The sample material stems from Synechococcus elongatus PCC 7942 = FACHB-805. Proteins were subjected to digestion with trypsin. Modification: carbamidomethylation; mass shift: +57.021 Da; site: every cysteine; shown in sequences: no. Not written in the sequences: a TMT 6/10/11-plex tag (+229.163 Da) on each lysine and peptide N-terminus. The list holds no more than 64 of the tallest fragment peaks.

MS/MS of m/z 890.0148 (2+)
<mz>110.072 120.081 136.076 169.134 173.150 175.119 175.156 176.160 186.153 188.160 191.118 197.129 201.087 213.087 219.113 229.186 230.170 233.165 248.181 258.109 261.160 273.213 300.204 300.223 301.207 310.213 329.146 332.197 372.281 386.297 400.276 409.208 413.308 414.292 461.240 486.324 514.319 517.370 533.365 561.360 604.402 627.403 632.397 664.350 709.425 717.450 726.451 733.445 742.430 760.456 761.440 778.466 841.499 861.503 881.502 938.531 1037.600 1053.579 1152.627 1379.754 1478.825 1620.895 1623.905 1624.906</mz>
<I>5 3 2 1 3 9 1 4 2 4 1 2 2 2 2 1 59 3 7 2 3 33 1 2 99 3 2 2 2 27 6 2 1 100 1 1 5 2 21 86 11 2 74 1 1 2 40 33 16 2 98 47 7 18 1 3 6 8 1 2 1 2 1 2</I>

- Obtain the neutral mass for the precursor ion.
  1778.015 Da, the result of (m/z minus 1.00728) times 2.

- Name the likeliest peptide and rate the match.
  AVNLDVPDPVIIER (confidence 0.99)

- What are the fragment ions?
  301.207 is b1, 230.170 is tag ion, 726.451 is y6, 273.213 is a1, 742.430 is b5, 175.119 is y1, 1053.579 is b8, 841.499 is b6, 400.276 is b2, 1037.600 is y9, 514.319 is b3, 938.531 is y8, 310.213 is int. PVI, 372.281 is a2, 627.403 is b4, 1379.754 is y12, 409.208 is int. VPDP, 1152.627 is y10, 1478.825 is y13, 709.425 is y6-NH3, 881.502 is precursor-NH3++, 486.324 is a3